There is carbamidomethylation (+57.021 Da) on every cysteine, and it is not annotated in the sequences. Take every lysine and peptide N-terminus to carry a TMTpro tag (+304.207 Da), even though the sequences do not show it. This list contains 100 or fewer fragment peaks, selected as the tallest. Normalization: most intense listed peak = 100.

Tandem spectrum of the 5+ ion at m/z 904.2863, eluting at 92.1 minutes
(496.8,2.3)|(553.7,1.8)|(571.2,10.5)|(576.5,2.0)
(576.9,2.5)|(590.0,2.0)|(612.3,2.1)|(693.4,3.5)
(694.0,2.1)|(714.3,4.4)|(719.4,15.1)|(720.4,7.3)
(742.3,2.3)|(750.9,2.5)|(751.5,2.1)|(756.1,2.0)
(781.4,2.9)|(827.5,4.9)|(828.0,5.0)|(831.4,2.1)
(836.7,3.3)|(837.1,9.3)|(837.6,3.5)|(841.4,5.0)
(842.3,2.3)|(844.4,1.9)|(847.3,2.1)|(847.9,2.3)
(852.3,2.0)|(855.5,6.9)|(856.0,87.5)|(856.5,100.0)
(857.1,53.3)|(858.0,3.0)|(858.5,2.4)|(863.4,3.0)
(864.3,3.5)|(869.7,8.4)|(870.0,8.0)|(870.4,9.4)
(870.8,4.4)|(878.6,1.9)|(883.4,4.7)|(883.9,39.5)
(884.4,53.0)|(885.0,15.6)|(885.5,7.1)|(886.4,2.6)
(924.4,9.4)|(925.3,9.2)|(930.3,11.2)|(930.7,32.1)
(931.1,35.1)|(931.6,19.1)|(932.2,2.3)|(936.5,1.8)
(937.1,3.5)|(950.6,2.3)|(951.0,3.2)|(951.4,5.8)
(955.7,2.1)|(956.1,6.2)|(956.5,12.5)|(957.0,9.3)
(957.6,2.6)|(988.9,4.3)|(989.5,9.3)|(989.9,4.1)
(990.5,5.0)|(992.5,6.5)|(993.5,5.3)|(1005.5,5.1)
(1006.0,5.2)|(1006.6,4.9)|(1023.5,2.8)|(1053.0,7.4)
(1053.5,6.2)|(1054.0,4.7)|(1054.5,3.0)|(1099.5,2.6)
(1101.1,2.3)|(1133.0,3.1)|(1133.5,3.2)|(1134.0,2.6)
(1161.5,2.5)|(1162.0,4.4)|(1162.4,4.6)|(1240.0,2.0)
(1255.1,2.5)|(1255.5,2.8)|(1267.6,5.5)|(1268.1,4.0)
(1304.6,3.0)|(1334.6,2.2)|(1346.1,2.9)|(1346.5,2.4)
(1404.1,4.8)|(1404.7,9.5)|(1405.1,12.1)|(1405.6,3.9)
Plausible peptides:
* DCPADWGLDKPIQCGWVTVPLDYAKPNGK - almost certain, 99%
Modifications: only the fixed ones
Elemental formula: C180[13C]28H322N42[15N]8O56S2
Precursor mass error: -1.7 ppm
Share of listed intensity explained: 25%
Bond coverage: 7 of 28
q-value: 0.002
Source protein: Putative secreted tripeptidylaminopeptidase (KY5_0355c, A0A291Q1H4)
Position in protein: 56-84
Organism: Streptomyces formicae
Neutral mass: 4516.395 Da
Annotated peaks: 719.4 (y4) | 720.4 (y4 13C) | 856.5 (y10++) | 863.4 (b5) | 884.4 (b10++) | 956.5 (y12++) | 989.5 (b12++) | 1334.6 (b9) | 1404.7 (b19++)

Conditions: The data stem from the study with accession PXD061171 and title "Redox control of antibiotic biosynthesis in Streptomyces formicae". This one is from Streptomyces formicae. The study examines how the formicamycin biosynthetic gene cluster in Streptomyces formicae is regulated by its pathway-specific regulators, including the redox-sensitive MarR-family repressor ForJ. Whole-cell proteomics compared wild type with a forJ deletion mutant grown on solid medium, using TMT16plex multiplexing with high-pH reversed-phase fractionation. Recorded for this sample: material: whole-cell biomass; medium: SFM agar; time: 5 days growth. The digestion used trypsin. The fragmentation method was CID, and the measurements were made on Orbitrap Eclipse. Fragments were measured at unit resolution, so match them within 0.5 m/z.